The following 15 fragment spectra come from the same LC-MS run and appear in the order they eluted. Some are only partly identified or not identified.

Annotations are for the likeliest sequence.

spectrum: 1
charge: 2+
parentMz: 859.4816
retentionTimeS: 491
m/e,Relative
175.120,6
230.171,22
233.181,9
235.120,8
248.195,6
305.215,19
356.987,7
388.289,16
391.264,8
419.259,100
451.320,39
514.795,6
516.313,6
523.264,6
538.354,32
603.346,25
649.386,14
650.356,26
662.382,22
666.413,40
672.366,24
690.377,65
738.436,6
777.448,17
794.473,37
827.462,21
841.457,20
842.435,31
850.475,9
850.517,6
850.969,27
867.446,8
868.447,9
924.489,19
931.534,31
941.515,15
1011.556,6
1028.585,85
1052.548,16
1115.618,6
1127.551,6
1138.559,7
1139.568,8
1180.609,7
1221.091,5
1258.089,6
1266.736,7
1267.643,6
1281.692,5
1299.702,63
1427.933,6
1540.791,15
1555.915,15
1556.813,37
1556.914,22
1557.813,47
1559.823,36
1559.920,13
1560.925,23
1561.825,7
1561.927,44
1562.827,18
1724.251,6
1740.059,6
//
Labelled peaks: 451.320 y1, 538.354 y2, 666.413 y3, 794.473 y4, 931.534 y5, 1028.585 y6, 514.795 y6^2, 1115.618 y7, 1299.702 y9, 650.356 y9^2, 419.259 b1, 516.313 b2, 603.346 b3, 690.377 b4, 924.489 b6, 1052.548 b7, 1180.609 b8, 1267.643 b9, 649.386 y3-17, 777.448 y4-17, 1011.556 y6-17, 1281.692 y9-18, 672.366 b4-18, 391.264 a1, 662.382 a4, 850.475 prec-18^2, 850.969 prec-17^2, 235.120 internal PH, 305.215 tag ion
Putative peptide: [+304.2071]-NPSSPHQQSK[+304.2071]
Estimated probability: 0.99
Runners-up: n/a
Molecular formula: C61[13C]14H122N18[15N]4O23
Matched intensity: 60%
Organism: Mus musculus
Neutral mass: 1716.949 Da

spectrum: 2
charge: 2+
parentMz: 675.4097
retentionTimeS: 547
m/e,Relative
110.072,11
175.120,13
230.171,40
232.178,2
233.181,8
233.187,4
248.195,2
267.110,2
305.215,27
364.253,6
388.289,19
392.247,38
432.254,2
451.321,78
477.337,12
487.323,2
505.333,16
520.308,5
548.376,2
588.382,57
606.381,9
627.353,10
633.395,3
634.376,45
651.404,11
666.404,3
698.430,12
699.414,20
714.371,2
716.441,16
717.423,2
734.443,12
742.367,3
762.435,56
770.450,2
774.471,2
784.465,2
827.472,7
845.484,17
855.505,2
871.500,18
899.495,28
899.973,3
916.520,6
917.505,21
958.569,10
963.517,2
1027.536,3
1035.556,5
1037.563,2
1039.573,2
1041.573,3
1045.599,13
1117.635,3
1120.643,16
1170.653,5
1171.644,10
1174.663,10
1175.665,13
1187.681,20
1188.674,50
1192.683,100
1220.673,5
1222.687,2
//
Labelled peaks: 451.321 y1, 717.423 y3, 958.569 y6, 392.247 b1, 520.308 b3, 633.395 b4, 770.450 b5, 899.495 b6, 699.414 y3-18, 364.253 a1, 871.500 a6, 666.404 prec-18^2, 110.072 immonium H, 305.215 tag ion
Putative peptide: [+304.2071]-SGAIHEK[+304.2071]
Estimated probability: 0.70
Runners-up: n/a
Neutral mass: 1348.805 Da

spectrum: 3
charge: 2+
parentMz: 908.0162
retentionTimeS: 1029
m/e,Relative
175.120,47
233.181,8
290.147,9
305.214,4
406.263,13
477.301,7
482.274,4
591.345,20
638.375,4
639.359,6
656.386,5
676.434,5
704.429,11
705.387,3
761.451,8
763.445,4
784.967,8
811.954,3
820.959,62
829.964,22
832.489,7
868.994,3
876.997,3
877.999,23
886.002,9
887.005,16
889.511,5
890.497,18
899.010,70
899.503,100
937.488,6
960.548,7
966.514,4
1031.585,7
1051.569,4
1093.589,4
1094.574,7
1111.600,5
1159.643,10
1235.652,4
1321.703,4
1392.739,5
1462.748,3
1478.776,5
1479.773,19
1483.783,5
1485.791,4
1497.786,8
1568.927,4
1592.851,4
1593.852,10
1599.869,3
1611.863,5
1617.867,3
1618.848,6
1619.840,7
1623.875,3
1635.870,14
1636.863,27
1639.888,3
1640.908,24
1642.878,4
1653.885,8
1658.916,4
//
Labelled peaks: 175.120 y1, 290.147 y2, 656.386 y5, 1111.600 y11, 705.387 y14^2, 406.263 b1, 477.301 b2, 591.345 b3, 704.429 b4, 761.451 b5, 832.489 b6, 889.511 b7, 960.548 b8, 1031.585 b9, 1159.643 b10, 763.445 b13^2, 1640.908 b14, 820.959 b14^2, 638.375 y5-18, 639.359 y5-17, 966.514 y9-17, 1093.589 y11-18, 1094.574 y11-17, 1321.703 y13-17, 1392.739 y14-17, 1623.875 b14-17, 811.954 b14-18^2, 676.434 a4, 899.010 prec-18^2, 899.503 prec-17^2, 482.274 internal PLRD, 305.214 tag ion
Putative peptide: [+304.2071]-TANLGAGAAQPLRDR
Estimated probability: 0.99
Runners-up: n/a
Molecular formula: C70[13C]7H132N24[15N]2O24
Matched intensity: 64%
Organism: Mus musculus
Neutral mass: 1814.018 Da

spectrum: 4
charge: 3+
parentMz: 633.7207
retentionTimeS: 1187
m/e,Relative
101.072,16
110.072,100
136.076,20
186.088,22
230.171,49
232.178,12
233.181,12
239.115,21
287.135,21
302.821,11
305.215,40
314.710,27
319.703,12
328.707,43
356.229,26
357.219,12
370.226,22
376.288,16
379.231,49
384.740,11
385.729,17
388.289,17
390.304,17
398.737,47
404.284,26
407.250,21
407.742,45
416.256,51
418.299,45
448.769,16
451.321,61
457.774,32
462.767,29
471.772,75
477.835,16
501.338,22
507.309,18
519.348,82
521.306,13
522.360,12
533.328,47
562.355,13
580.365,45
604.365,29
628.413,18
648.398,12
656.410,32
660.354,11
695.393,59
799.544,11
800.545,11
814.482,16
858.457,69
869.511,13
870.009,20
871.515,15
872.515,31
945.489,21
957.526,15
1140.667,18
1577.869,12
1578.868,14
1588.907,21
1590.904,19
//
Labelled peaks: 451.321 y1, 522.360 y2, 477.835 y3^2, 648.398 y6^2, 404.284 b1, 533.328 b2, 604.365 b3, 945.489 b6, 376.288 a1, 305.215 tag ion
Putative peptide: [+304.2071]-VEAPEDK[+304.2071]AK[+304.2071]
Estimated probability: 0.90
Runners-up: n/a
Molecular formula: C66[13C]21H146N14[15N]6O25
Matched intensity: 16%
Organism: Mus musculus
Neutral mass: 1898.140 Da
Probably mixed in: [+304.2071]-ITHTGQVYDEK[+304.2071] [z=3] - 519.348 b2, 580.365 y2, 656.410 b3, 695.393 y3, 814.482 b5, 858.457 y4, 957.526 y5

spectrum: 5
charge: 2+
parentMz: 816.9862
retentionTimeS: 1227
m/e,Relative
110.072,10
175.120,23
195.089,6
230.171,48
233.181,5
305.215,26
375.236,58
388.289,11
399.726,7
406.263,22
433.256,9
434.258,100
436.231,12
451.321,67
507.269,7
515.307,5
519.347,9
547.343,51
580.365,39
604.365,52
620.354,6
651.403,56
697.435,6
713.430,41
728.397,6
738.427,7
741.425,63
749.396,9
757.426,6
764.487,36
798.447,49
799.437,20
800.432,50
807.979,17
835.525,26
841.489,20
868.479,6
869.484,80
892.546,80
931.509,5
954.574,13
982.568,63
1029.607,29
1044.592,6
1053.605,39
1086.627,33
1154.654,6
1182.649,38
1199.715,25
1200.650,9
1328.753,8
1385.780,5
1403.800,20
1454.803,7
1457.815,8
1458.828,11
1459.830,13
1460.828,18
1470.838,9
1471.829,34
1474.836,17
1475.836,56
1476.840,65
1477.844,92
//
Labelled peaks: 451.321 y1, 580.365 y2, 651.403 y3, 764.487 y4, 835.525 y5, 892.546 y6, 1029.607 y7, 515.307 y7^2, 1086.627 y8, 1199.715 y9, 434.258 b1, 547.343 b2, 604.365 b3, 741.425 b4, 798.447 b5, 399.726 b5^2, 869.484 b6, 982.568 b7, 1053.605 b8, 1182.649 b9, 406.263 a1, 519.347 a2, 713.430 a4, 841.489 a6, 954.574 a7, 1154.654 a9, 807.979 prec-18^2, 195.089 internal GH, 110.072 immonium H, 305.215 tag ion
Putative peptide: [+304.2071]-ELGHGALAEK[+304.2071]
Estimated probability: 0.99
Runners-up: n/a
Molecular formula: C60[13C]14H123N15[15N]4O21
Matched intensity: 62%
Organism: Mus musculus
Neutral mass: 1631.958 Da

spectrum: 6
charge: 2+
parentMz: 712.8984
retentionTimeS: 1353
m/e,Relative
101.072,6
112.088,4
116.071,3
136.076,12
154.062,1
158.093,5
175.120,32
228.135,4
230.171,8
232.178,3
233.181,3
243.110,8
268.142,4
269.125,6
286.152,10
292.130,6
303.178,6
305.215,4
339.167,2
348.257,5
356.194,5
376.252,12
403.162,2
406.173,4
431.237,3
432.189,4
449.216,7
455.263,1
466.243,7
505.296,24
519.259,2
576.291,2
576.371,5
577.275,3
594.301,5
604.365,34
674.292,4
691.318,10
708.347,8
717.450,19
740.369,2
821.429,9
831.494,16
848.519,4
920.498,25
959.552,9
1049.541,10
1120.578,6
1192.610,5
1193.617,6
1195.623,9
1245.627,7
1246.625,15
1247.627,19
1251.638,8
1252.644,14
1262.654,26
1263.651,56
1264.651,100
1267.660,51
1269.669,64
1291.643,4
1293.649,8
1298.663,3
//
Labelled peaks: 175.120 y1, 303.178 y2, 466.243 y3, 594.301 y4, 708.347 y5, 821.429 y6, 920.498 y7, 1049.541 y8, 376.252 b1, 505.296 b2, 604.365 b3, 717.450 b4, 831.494 b5, 959.552 b6, 158.093 y1-17, 286.152 y2-17, 449.216 y3-17, 576.291 y4-18, 577.275 y4-17, 691.318 y5-17, 348.257 a1, 576.371 a3, 356.194 internal LNQ, 406.173 internal NQY, 455.263 internal VLNQ, 519.259 internal LNQY, 101.072 immonium Q, 112.088 immonium R-17, 136.076 immonium Y, 305.215 tag ion
Putative peptide: [+304.2071]-AEVLNQYQR
Estimated probability: 0.99
Runners-up: n/a
Molecular formula: C56[13C]7H102N16[15N]2O19
Matched intensity: 39%
Organism: Mus musculus
Neutral mass: 1423.782 Da

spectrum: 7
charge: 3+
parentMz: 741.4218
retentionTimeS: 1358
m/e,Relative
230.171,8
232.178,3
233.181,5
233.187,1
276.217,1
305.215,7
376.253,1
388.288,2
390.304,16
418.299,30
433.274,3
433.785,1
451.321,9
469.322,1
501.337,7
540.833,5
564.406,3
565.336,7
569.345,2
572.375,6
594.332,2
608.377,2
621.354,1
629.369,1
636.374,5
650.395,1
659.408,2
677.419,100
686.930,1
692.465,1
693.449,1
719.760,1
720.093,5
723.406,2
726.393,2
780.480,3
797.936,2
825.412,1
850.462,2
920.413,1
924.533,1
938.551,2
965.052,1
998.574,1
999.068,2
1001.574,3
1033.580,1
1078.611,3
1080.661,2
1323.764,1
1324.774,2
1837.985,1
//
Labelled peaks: 451.321 y1, 564.406 y2, 693.449 y3, 780.480 y4, 938.551 y6, 433.785 b2^2, 1080.661 b4, 540.833 b4^2, 569.345 b5^2, 1078.611 y8-64, 720.093 prec-64^3, 305.215 tag ion
Putative peptide: [+304.2071]-K[+304.2071]EVDGM[+15.9949]GTSEIK[+304.2071]
Estimated probability: 0.90
Runners-up: n/a
Molecular formula: C77[13C]21H167N17[15N]6O31S
Matched intensity: 16%
Organism: Mus musculus
Neutral mass: 2221.244 Da

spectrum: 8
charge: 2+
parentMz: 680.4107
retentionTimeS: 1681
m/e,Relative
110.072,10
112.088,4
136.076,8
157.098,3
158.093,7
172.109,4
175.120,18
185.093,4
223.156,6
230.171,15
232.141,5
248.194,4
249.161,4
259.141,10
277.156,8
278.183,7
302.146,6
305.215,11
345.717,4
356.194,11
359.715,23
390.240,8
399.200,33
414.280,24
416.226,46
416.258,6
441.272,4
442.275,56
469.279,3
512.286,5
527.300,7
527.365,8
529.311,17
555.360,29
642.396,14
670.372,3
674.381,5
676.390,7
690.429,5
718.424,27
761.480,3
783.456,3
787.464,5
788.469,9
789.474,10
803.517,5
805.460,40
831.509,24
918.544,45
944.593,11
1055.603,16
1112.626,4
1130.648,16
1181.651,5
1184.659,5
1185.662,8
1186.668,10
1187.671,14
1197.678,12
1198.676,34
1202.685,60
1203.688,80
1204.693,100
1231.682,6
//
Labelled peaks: 175.120 y1, 232.141 y2, 416.226 y4, 529.311 y5, 642.396 y6, 805.460 y7, 918.544 y8, 442.275 b1, 555.360 b2, 718.424 b3, 831.509 b4, 416.258 b4^2, 944.593 b5, 158.093 y1-17, 302.146 y3-17, 399.200 y4-17, 512.286 y5-17, 414.280 a1, 527.365 a2, 690.429 a3, 803.517 a4, 157.098 internal PS-28, 185.093 internal PS, 249.161 internal IY-28, 277.156 internal IY, 390.240 internal IYL, 110.072 immonium H, 112.088 immonium R-17, 136.076 immonium Y, 305.215 tag ion
Putative peptide: [+304.2071]-HIYLLPSGR
Estimated probability: 0.99
Runners-up: n/a
Molecular formula: C57[13C]7H103N15[15N]2O15
Matched intensity: 49%
Organism: Mus musculus
Neutral mass: 1358.807 Da

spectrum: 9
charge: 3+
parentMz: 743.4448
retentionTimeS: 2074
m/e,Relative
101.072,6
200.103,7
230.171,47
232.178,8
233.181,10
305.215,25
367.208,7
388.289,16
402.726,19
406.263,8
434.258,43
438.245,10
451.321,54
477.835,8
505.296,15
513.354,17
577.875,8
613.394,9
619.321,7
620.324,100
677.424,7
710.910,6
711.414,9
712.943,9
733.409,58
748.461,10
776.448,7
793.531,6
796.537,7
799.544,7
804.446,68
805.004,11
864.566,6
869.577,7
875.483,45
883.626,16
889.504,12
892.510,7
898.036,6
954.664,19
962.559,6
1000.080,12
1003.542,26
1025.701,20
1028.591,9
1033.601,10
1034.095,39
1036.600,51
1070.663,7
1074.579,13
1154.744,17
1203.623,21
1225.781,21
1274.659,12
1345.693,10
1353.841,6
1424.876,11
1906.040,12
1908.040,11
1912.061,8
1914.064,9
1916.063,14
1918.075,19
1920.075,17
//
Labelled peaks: 451.321 y1, 883.626 y2, 954.664 y3, 477.835 y3^2, 1025.701 y4, 513.354 y4^2, 1154.744 y5, 577.875 y5^2, 1225.781 y6, 613.394 y6^2, 1353.841 y7, 677.424 y7^2, 1424.876 y8, 712.943 y8^2, 748.461 y9^2, 805.004 y10^2, 898.036 y12^2, 434.258 b1, 505.296 b2, 620.324 b3, 733.409 b4, 804.446 b5, 875.483 b6, 1003.542 b7, 1074.579 b8, 1203.623 b9, 1274.659 b10, 1345.693 b11, 889.504 b12^2, 406.263 a1, 776.448 a5, 200.103 internal AQ, 101.072 immonium Q, 305.215 tag ion
Putative peptide: [+304.2071]-EADLAAQAEAAK[+304.2071]K[+304.2071]
Estimated probability: 0.99
Runners-up: n/a
Molecular formula: C79[13C]21H169N19[15N]6O30
Matched intensity: 64%
Organism: Mus musculus
Neutral mass: 2227.313 Da

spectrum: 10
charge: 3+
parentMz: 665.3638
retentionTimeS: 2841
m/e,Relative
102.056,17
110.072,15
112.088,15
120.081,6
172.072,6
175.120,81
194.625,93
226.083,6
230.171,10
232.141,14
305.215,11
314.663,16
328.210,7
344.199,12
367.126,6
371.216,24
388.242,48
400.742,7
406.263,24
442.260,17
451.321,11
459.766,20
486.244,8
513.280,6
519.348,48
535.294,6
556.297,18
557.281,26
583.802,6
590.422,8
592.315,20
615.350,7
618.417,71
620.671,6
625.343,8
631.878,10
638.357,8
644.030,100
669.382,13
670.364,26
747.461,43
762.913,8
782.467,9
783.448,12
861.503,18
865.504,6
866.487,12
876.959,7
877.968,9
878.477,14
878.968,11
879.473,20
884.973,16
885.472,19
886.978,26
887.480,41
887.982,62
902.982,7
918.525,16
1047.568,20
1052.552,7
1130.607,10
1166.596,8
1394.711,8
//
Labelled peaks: 175.120 y1, 388.242 y3, 194.625 y3^2, 344.199 y6^2, 400.742 y7^2, 406.263 b1, 519.348 b2, 618.417 b3, 747.461 b4, 861.503 b5, 918.525 b6, 1047.568 b7, 371.216 y3-17, 486.244 y4-17, 556.297 y5-18, 557.281 y5-17, 669.382 y6-18, 670.364 y6-17, 782.467 y7-18, 783.448 y7-17, 1130.607 b8-64, 590.422 a3, 644.030 prec-64^3, 172.072 internal NG, 102.056 immonium E, 112.088 immonium R-17, 305.215 tag ion
Putative peptide: [+304.2071]-TLVENGEM[+15.9949]ILADGRR
Estimated probability: 0.99
Runners-up: n/a
Molecular formula: C77[13C]7H145N23[15N]2O28S
Matched intensity: 62%
Organism: Mus musculus
Neutral mass: 1993.070 Da

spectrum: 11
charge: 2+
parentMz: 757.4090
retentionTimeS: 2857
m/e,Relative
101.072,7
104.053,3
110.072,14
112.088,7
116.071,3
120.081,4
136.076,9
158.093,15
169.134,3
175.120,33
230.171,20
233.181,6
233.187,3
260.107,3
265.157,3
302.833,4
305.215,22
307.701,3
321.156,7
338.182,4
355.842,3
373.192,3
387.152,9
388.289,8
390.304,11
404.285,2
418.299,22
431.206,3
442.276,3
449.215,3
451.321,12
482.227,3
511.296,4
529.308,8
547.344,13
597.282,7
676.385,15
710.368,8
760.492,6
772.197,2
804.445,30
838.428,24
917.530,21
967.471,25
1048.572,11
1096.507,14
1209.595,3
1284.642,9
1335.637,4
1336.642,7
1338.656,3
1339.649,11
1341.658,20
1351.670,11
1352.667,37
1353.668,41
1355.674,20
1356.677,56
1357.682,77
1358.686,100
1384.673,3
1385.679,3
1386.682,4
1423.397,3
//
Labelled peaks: 175.120 y1, 338.182 y2, 597.282 y4, 710.368 y5, 838.428 y6, 967.471 y7, 1096.507 y8, 418.299 b1, 547.344 b2, 676.385 b3, 804.445 b4, 917.530 b5, 1048.572 b6, 158.093 y1-17, 321.156 y2-17, 449.215 y3-17, 390.304 a1, 373.192 internal QLM, 387.152 internal EEQ, 101.072 immonium Q, 104.053 immonium M, 112.088 immonium R-17, 136.076 immonium Y, 305.215 tag ion
Putative peptide: [+304.2071]-LEEQLMQYR
Estimated probability: 0.99
Runners-up: n/a
Molecular formula: C60[13C]7H109N15[15N]2O20S
Matched intensity: 38%
Organism: Mus musculus
Neutral mass: 1512.803 Da

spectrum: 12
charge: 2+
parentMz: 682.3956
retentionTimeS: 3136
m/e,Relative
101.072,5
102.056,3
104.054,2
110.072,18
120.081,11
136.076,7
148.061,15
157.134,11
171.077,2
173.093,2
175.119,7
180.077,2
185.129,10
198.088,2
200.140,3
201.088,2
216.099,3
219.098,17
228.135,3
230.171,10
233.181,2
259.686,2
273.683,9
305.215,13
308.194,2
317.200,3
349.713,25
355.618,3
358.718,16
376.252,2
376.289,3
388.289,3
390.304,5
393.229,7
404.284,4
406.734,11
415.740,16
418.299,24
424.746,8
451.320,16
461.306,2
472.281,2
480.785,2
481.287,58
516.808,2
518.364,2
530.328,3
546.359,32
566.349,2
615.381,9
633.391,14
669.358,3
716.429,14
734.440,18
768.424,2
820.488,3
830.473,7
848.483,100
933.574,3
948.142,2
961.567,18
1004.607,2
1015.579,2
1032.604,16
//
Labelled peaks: 148.061 y1, 219.098 y2, 418.299 b1, 546.359 b2, 633.391 b3, 734.440 b4, 848.483 b5, 961.567 b6, 1032.604 b7, 201.088 y2-18, 615.381 b3-18, 716.429 b4-18, 830.473 b5-18, 1015.579 b7-17, 390.304 a1, 518.364 a2, 820.488 a5, 933.574 a6, 1004.607 a7, 157.134 internal LA-28, 185.129 internal LA, 198.088 internal QS-18, 200.140 internal NL-28, 216.099 internal QS, 228.135 internal NL, 101.072 immonium Q, 102.056 immonium E, 305.215 tag ion
Putative peptide: [+304.2071]-LQSTNLALAE
Estimated probability: 0.99
Runners-up: n/a
Molecular formula: C53[13C]7H103N13[15N]2O20
Matched intensity: 57%
Organism: Mus musculus
Neutral mass: 1362.777 Da

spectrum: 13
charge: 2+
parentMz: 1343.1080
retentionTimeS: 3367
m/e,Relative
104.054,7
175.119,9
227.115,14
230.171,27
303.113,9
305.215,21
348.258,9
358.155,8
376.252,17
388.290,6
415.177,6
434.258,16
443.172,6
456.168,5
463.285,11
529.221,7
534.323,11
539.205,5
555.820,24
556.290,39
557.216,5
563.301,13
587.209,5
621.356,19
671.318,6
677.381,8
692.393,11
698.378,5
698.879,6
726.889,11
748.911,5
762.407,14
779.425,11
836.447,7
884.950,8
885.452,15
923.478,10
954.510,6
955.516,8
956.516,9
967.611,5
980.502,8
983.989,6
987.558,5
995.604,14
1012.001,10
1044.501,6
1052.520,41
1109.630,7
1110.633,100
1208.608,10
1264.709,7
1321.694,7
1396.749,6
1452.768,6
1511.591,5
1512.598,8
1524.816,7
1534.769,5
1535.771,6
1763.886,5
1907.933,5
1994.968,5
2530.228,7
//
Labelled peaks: 434.258 b1, 563.301 b2, 995.604 b3, 1110.633 b4, 1264.709 b6, 1452.768 b8, 884.950 b12^2, 1511.591 y18-64, 967.611 a3, 303.113 internal GGGM, 677.381 internal EK[+304.2071]D, 104.054 immonium M, 305.215 tag ion, 885.452 b12^2 M+1, 1512.598 y18-64 M+1
Putative peptide: [+304.2071]-EEK[+304.2071]DPGMGAMGGM[+15.9949]GGGMGGGMF
Estimated probability: 0.30
Runners-up: [+304.2071]-EEK[+304.2071]DPGMGAMGGMGGGM[+15.9949]GGGMF (0.30); [+304.2071]-EEK[+304.2071]DPGMGAMGGMGGGMGGGM[+15.9949]F (0.30)
Same sequence; the site is what is uncertain.
Organism: Mus musculus
Neutral mass: 2684.201 Da

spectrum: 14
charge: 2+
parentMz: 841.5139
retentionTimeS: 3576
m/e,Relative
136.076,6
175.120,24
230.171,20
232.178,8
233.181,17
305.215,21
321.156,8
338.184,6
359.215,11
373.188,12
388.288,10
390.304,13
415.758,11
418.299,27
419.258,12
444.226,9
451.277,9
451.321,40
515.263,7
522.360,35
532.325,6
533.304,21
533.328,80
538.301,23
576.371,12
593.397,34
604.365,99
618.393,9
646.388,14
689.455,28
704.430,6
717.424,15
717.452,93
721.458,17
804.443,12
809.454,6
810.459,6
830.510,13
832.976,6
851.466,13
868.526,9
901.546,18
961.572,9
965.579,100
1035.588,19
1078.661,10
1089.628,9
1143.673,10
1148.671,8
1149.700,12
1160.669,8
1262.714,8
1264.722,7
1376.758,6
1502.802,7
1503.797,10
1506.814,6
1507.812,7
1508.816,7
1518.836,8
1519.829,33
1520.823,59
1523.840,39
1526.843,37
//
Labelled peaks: 451.321 y1, 522.360 y2, 593.397 y3, 721.458 y4, 868.526 y5, 965.579 y6, 1078.661 y7, 1149.700 y8, 1264.722 y9, 418.299 b1, 533.328 b2, 604.365 b3, 717.452 b4, 961.572 b6, 1089.628 b7, 1160.669 b8, 704.430 y4-17, 390.304 a1, 576.371 a3, 689.455 a4, 373.188 internal PFQ, 444.226 internal PFQA, 515.263 internal PFQAA, 305.215 tag ion
Putative peptide: [+304.2071]-LDALPFQAAK[+304.2071]
Estimated probability: 0.99
Runners-up: n/a
Molecular formula: C66[13C]14H130N14[15N]4O20
Matched intensity: 55%
Organism: Mus musculus
Neutral mass: 1681.013 Da
Probably mixed in: [+304.2071]-NNIALALEVTYR [z=2] - 175.120 y1, 338.184 y2, 533.304 b2, 538.301 y4, 646.388 b3, 717.424 b4, 830.510 b5, 851.466 y7, 901.546 b6, 1035.588 y9, 1143.673 b8, 1148.671 y10, 1262.714 y11

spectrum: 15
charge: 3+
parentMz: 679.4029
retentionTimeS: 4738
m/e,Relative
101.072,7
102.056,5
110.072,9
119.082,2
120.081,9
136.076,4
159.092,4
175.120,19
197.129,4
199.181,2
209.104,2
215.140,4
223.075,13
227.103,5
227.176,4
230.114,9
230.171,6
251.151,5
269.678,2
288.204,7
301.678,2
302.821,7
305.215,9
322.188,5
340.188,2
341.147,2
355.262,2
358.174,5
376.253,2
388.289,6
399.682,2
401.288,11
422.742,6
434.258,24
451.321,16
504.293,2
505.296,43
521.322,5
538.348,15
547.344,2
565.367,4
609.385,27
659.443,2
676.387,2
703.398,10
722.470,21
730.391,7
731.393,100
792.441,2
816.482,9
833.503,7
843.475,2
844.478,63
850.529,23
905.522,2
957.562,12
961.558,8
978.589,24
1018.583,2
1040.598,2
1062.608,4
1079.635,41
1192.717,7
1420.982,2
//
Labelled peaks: 175.120 y1, 288.204 y2, 401.288 y3, 538.348 y4, 269.678 y4^2, 609.385 y5, 722.470 y6, 850.529 y7, 978.589 y8, 1079.635 y9, 1192.717 y10, 434.258 b1, 505.296 b2, 731.393 b4, 844.478 b5, 957.562 b6, 521.322 y4-17, 833.503 y7-17, 961.558 y8-17, 1062.608 y9-17, 1040.598 b7-18, 703.398 a4, 816.482 a5, 197.129 internal IT-18, 199.181 internal LI-28, 209.104 internal AH, 215.140 internal IT, 227.103 internal PE, 227.176 internal LI, 230.114 internal TQ, 251.151 internal HL, 322.188 internal LAH, 340.188 internal PEL, 358.174 internal TQQ, 101.072 immonium Q, 102.056 immonium E, 110.072 immonium H, 305.215 tag ion
Putative peptide: [+304.2071]-EAPELITQQLAHLLR
Estimated probability: 0.99
Runners-up: n/a
Molecular formula: C85[13C]7H155N23[15N]2O26
Matched intensity: 83%
Organism: Mus musculus
Neutral mass: 2035.187 Da

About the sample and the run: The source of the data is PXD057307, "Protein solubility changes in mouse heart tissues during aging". The sample was obtained from Mus musculus. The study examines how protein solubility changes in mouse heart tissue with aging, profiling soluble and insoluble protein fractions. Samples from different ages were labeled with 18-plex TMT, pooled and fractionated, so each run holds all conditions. Experimental condition: material: heart tissue; fraction: 31. Enzyme used for proteolysis: trypsin. Acquired on Q Exactive HF with HCD.